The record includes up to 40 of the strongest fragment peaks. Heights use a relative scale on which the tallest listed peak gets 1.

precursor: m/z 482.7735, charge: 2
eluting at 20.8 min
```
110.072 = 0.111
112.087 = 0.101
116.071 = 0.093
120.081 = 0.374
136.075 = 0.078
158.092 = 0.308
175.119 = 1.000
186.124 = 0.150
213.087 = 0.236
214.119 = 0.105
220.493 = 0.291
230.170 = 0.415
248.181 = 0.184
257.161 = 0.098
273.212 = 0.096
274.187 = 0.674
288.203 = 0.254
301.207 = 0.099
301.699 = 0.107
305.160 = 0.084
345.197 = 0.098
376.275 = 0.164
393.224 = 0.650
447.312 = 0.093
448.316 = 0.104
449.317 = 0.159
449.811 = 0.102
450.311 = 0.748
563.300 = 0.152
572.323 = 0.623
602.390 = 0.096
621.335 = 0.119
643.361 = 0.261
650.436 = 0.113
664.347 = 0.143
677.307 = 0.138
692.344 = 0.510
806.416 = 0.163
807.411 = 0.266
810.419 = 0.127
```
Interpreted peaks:
112.087	imm(R-NH3)
120.081	imm(F)
158.092	y1-NH3
175.119	y1
230.170	cleaved tag
273.212	a1
301.207	b1
305.160	y2-NH3
393.224	y3
572.323	b4
643.361	b5
664.347	y6
Peptide: (tmt)-AVGDAFR (0.95)
Theoretical neutral mass: 963.5341 Da
Share of listed intensity explained: 43%
Cleavages seen: 4 of 6
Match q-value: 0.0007
From protein: TPM domain-containing protein (DQK91_00080, A0A6P1ZPB2)
Location: 127-133
Neutral mass: 963.532 Da

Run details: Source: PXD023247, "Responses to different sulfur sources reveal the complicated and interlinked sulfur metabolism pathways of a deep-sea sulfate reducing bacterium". The biological material was derived from Oceanidesulfovibrio marinus. The sample: run type: fraction series; strain: CS1; material: cells. Proteolysis: trypsin. Mass spectrometer Q Exactive Plus, fragmentation HCD.